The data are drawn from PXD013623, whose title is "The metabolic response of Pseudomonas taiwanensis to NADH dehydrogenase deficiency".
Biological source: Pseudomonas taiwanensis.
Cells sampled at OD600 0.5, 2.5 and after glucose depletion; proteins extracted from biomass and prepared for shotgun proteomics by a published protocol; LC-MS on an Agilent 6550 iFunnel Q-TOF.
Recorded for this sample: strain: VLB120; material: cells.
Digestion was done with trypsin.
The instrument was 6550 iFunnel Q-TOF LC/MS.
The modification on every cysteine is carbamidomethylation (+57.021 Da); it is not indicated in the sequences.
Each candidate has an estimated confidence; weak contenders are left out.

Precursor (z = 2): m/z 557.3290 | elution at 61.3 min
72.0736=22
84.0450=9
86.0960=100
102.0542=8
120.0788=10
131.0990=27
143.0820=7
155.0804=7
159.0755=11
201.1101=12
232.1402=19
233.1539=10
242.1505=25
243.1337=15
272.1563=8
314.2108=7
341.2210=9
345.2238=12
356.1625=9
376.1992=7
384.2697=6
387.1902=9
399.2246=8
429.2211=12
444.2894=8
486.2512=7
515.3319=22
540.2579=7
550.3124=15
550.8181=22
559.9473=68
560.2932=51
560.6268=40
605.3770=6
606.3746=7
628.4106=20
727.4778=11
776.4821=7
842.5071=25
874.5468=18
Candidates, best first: {"SAIDVLAVLGR": "99%"}
Modifications: none
Theoretical neutral mass: 1112.6554 Da
Precursor error: -10.7 ppm
Matched intensity: 37%
Bond coverage: 8 of 10
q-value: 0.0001
Source protein: Intermembrane phospholipid transport system permease protein MlaE (mlaE, A0A7L9GI93)
Protein's organism: Pseudomonas taiwanensis
Neutral mass: 1112.643 Da
Residues whose order the peaks leave open: S1-A2, G10-R11
Marked peaks:
  86.0960 Imm-L/I
  159.0755 b2
  232.1402 y2
  272.1563 b3
  345.2238 y3
  387.1902 b4
  399.2246 AIDV internal
  444.2894 y4
  486.2512 b5
  515.3319 y5
  628.4106 y6
  727.4778 y7
  842.5071 y8